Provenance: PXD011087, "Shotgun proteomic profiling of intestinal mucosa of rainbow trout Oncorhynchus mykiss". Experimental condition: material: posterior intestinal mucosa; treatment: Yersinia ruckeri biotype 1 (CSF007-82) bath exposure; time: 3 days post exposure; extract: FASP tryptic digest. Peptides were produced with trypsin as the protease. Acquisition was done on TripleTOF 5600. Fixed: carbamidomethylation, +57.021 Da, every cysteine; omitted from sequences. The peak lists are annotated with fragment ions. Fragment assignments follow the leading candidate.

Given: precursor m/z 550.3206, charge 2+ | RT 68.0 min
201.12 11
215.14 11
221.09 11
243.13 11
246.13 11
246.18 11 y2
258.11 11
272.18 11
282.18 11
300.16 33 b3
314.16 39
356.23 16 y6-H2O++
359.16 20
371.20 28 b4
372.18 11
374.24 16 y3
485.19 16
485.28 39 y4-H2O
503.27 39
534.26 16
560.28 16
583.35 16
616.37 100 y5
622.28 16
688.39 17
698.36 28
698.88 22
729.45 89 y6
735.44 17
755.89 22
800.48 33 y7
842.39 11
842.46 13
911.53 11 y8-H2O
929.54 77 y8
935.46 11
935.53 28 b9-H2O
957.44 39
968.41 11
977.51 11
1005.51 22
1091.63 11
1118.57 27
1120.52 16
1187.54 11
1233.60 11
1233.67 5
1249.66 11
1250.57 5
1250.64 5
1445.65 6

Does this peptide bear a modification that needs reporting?
No, none.

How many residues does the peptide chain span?
Residues: 10.

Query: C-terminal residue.
Residue: lysine (K).

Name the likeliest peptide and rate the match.
GLEALLEQVK
Posterior probability: 99%

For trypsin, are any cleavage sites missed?
Missed cleavages: none.

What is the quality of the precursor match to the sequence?
Against the calculated m/z of 550.3215, the error is -1.7 ppm.

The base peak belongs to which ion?
You are looking at y5 at m/z 616.37, which corresponds to the last 5 residues (LEQVK), charge 1+.

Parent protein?
Spectrin, beta, non-erythrocytic 5 (A0A8C7TQQ7), residues 1154 to 1163 (other genes whose proteins hold it: 1).